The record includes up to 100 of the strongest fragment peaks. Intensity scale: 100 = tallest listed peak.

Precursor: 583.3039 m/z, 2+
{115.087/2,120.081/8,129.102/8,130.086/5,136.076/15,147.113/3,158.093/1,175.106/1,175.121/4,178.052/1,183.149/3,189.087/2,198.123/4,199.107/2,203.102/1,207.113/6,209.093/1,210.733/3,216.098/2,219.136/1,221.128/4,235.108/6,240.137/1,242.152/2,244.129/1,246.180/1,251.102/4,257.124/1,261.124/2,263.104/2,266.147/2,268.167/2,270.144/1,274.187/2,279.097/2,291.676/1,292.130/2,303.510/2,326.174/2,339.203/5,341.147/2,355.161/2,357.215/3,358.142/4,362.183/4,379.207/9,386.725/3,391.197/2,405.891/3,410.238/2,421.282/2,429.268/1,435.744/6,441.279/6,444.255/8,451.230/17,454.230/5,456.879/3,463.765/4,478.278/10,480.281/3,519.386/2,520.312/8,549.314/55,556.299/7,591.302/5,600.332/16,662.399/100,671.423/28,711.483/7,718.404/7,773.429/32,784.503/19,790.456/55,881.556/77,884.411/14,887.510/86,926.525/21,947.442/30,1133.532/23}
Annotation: 120.08 (Imm-F), 136.08 (Imm-Y), 158.09 (y1-NH3), 175.12 (y1), 242.15 (internal-QI), 251.10 (a2), 279.10 (b2), 339.20 (internal-PQI), 341.15 (internal-DPQ), 358.14 (b3-H2O), 362.18 (y3-NH3), 379.21 (y3), 410.24 (internal-PQIA), 435.74 (y8-NH3 2+), 444.26 (y8 2+), 454.23 (internal-DPQI), 478.28 (y4), 549.31 (y5), 662.40 (y6), 773.43 (y7-NH3), 790.46 (y7), 887.51 (y8)
Leading candidate: YDPQIAVFGR - 0.99
Formula: C54H80N14O15; Precursor error: +0.4 ppm; Intensity explained: 52%; Cleavages seen: 7 of 9; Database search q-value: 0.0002; Organism: Chlamydomonas reinhardtii; Measured neutral mass: 1164.593 Da; Order not fixed by the main ion series: Y1-D2, F8-G9

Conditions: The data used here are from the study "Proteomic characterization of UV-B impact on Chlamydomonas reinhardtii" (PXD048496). The sample was prepared from Chlamydomonas reinhardtii. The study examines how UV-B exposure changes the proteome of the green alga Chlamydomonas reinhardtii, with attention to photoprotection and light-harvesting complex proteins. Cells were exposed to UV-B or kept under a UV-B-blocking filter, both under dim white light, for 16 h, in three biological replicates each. Sample conditions: material: cells, membrane-enriched pellet; treatment: UV-B; time: 16 h; medium: High Salt Medium. Enzymatic digestion was performed using trypsin. The instrument in this experiment was Q Exactive HF.